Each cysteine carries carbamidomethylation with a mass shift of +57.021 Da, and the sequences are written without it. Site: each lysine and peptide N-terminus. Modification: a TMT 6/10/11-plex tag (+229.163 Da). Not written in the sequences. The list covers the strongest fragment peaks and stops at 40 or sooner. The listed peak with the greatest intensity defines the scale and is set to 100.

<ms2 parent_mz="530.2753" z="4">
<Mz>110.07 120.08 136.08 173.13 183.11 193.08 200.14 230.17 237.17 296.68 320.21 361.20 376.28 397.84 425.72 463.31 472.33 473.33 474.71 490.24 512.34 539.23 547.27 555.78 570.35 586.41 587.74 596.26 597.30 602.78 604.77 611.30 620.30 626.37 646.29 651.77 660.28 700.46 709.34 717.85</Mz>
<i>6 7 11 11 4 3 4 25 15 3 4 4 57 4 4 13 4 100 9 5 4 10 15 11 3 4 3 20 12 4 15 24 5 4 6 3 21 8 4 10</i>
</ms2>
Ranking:
#1 HRS[Phospho]EEENQVNLPK 0.99
Modifications: phosphorylation on S3; Elemental formula: C81[13C]8H147N24[15N]2O31P; Precursor mass error: +2.3 ppm; Matched intensity: 73%; Bonds covered: 8 of 12; Protein match: GTP cyclohydrolase 1 (Gch1, Q05915); Species: Mus musculus; Neutral mass: 2117.072 Da; Order not fixed by the main ion series: H1-E5
Annotated peaks: y1 (376.28); y2 (473.33); y2(2+) (237.17); y3 (586.41); y4 (700.46); b5(2+) (474.71); b6(2+) (539.23); b7(2+) (596.26); b7(3+) (397.84); b8(2+) (660.28); b3-H3PO4(2+) (296.68); b4-H3PO4(2+) (361.20); b5-H3PO4(2+) (425.72); b6-H3PO4(2+) (490.24); b7-H3PO4(2+) (547.27); b7-NH3(2+) (587.74); b8-H3PO4(2+) (611.30); b8-NH3(2+) (651.77); b10-H3PO4(2+) (717.85); imm H (110.07); cleaved tag (230.17)

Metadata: Sample organism: Mus musculus. The study examines signaling changes underlying beta-cell dysfunction in obese diabetic db/db mice and their recovery toward a normal phenotype when moved from a hyperglycemic to a euglycemic environment. Pancreatic islets from db/db and wild-type mice were profiled by TMT-based quantitative phosphoproteomics and sialylated N-glycopeptide proteomics. Recorded for this sample: strain: C57BL/6J; material: pancreatic islets.